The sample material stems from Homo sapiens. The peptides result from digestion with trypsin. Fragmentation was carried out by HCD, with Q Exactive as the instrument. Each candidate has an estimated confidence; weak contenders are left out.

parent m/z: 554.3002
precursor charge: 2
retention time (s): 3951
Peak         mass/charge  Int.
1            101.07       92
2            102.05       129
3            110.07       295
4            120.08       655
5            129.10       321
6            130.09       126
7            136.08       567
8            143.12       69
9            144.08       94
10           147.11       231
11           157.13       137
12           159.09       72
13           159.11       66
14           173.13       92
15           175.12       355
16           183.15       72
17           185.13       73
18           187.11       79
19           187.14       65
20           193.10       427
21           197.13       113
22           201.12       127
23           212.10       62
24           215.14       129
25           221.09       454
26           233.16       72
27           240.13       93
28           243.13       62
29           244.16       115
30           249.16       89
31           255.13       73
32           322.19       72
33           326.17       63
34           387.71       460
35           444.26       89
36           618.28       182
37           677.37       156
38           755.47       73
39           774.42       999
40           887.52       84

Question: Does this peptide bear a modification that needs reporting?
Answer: Modifications to report: none.

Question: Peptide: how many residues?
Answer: Peptide length = 9 residues.

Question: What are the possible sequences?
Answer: GYLPNQLFR
How sure: very high
Runners-up: none close

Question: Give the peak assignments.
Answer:
175.12	y1 +R
322.19	y2 +F
677.37	y5 +NQL
774.42	y6 +P
387.71	y6++
887.52	y7 +L
444.26	y7++
221.09	b2 +GY
193.10	a2
212.10	int. PN
101.07	Q immonium
120.08	F immonium
136.08	Y immonium

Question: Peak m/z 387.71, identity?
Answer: The peak at m/z 387.71 comes from y6++, that is, the last 6 residues (PNQLFR), charge 2+.